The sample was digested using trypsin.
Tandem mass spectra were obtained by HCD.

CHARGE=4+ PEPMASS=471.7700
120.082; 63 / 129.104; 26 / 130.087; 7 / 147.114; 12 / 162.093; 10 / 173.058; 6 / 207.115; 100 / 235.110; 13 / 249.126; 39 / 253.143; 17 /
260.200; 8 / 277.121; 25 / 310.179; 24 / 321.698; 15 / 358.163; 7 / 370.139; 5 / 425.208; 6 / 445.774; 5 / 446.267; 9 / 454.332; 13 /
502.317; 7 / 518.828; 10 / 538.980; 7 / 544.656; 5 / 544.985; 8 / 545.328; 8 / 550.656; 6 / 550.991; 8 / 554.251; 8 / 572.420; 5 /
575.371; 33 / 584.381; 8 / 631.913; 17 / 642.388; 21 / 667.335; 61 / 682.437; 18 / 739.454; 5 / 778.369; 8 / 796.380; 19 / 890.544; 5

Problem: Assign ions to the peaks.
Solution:
147.114,y1
260.200,y2
572.420,y5
518.828,y9(2+)
575.371,y10(2+)
631.913,y11(2+)
682.437,y12(2+)
739.454,y13(2+)
550.656,y15(3+)
235.110,b2
129.104,y1-18
130.087,y1-17
207.115,a2
173.058,internal-DG
120.082,Imm-F
550.991,y15(3+) 13C

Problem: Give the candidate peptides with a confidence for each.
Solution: SFDGNTLLNRGHAIKIK
Match confidence: secure, 99%

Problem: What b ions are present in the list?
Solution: b2.

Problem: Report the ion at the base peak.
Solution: The peak at m/z 207.115 is a2: the first 2 residues (SF), charge 1+, minus CO.

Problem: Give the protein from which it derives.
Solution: Tyrosine-protein phosphatase non-receptor type 12 (PTPN12, Q05209), residues 449 to 465.

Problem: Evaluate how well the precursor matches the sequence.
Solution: m/z (calc) = 471.7667; error = +7.0 ppm.